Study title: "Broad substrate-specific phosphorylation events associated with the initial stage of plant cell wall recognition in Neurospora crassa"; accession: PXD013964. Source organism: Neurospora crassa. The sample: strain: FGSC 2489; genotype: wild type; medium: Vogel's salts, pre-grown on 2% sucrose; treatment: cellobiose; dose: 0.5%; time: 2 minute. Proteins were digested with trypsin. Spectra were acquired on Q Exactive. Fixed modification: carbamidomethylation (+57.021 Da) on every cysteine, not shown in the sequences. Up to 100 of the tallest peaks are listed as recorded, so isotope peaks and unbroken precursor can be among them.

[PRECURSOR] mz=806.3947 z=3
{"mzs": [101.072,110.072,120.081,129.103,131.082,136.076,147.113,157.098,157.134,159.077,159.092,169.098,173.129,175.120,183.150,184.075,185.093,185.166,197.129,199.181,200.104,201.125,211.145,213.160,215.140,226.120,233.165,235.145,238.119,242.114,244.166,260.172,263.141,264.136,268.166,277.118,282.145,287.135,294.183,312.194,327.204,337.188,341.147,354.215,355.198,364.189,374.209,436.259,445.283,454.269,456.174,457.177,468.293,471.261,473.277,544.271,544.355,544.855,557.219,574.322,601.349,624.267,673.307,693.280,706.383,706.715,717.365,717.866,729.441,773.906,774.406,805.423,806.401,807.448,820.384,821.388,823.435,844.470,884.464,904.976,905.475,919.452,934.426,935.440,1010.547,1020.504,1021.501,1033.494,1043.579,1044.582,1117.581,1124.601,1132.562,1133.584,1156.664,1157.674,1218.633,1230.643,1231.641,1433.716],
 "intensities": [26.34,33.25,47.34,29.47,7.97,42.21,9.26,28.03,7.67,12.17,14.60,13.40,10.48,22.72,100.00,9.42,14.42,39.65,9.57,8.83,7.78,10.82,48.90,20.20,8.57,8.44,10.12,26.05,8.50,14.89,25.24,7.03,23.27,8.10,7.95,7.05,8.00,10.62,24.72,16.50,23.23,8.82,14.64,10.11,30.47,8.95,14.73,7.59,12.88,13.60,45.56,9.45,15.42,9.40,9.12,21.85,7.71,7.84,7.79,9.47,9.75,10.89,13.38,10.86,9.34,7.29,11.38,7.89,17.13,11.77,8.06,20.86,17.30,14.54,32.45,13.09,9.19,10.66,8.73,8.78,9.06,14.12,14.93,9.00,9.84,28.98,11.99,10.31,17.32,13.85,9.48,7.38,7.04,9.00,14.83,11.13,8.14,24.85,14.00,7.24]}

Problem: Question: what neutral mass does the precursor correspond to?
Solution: Result 2416.162 Da; calc: (m/z − 1.00728) × 3.

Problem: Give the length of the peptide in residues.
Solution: Length: 23 residues.

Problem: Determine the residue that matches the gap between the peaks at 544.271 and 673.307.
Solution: The gap comes to 129.036. The residue that fits is glutamate (E), residue mass 129.043.

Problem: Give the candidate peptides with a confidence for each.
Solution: VYTPAGDDPASIPITVFEGDQPK, 0.90

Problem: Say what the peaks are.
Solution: 101.072 immonium Q | 120.081 immonium F | 129.103 y1-H2O | 136.076 immonium Y | 147.113 y1 | 226.120 internal PAG | 235.145 a2 | 244.166 y2 | 263.141 b2 | 294.183 internal PIT-H2O | 312.194 internal PIT | 341.147 internal DQP | 354.215 y3-H2O | 355.198 y3-NH3 | 364.189 b3 | 456.174 internal PAGDD | 457.177 internal PAGDD isotope | 544.271 y5 | 673.307 y6 | 806.401 parent+++ | 820.384 y7 | 821.388 y7 isotope | 919.452 y8 | 1020.504 y9 | 1021.501 y9 isotope | 1133.584 y10 | 1230.643 y11 | 1231.641 y11 isotope

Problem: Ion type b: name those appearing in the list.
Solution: b2 and b3.